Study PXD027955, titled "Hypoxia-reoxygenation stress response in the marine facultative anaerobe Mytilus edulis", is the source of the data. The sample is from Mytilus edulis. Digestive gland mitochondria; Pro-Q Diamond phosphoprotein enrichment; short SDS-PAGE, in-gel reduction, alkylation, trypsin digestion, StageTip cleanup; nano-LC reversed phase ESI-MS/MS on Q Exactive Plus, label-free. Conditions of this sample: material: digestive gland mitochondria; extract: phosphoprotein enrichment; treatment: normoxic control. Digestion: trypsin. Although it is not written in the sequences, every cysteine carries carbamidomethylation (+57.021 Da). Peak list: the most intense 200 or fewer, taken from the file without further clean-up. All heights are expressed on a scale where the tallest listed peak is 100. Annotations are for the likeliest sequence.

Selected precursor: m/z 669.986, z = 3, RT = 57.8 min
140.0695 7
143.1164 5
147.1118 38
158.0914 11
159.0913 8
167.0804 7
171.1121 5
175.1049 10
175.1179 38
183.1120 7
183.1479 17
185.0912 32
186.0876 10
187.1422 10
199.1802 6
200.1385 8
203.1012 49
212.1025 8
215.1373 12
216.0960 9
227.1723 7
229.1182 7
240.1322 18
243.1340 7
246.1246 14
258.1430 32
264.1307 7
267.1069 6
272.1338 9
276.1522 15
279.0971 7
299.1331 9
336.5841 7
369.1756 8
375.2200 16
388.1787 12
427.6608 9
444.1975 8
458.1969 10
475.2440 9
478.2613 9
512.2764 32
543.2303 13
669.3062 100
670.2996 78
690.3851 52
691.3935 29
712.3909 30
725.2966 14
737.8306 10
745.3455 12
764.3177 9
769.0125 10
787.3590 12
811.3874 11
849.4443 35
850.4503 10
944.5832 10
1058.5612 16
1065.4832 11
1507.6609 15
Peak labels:
203.1012: b2
147.1118: y1
849.4443: y7
258.1430: y2-H2O
185.0912: b2-H2O
512.2764: y4
712.3909: y6
375.2200: y3
276.1522: y2
388.1787: b4
175.1049: a2
850.4503: y7 iso1
216.0960: internal-TN
299.1331: b3-H2O
159.0913: Imm-W
229.1182: internal-VE
Leading candidate: TTNALNDDQWHTVHVEK
Conf.: high, 99%
Calculated monoisotopic mass: 2006.9446 Da
Organism: Mytilus edulis